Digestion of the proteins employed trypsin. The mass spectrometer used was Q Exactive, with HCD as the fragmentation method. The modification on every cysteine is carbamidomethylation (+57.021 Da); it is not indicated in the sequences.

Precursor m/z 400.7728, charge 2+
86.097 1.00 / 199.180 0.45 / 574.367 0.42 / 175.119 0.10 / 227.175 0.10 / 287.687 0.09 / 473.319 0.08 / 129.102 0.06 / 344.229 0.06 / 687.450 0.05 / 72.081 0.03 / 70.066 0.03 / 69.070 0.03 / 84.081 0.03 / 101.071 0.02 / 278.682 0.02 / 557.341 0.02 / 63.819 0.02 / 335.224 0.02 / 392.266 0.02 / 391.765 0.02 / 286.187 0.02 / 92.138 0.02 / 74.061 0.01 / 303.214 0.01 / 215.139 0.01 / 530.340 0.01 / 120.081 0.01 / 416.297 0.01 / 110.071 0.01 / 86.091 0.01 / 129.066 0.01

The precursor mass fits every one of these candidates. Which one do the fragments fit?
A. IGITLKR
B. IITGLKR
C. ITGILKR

IITGLKR, choice B. Totals of matched b and y ions: 5 for A, 9 for B and 6 for C.

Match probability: 99%
Annotated peaks: 74.06 is Imm-T, 84.08 is Imm-K-NH3, 86.10 is Imm-L/I, 175.12 is y(1), 199.18 is a(2), 215.14 is internal IT, 227.18 is b(2), 278.68 is y(5)-H2O++, 286.19 is y(2)-NH3, 287.69 is y(5)++, 303.21 is y(2), 335.22 is y(6)-H2O++, 344.23 is y(6)++, 391.77 is p-H2O++, 392.27 is p-H2O++ isotope, 416.30 is y(3), 473.32 is y(4), 557.34 is y(5)-NH3, 574.37 is y(5), 687.45 is y(6)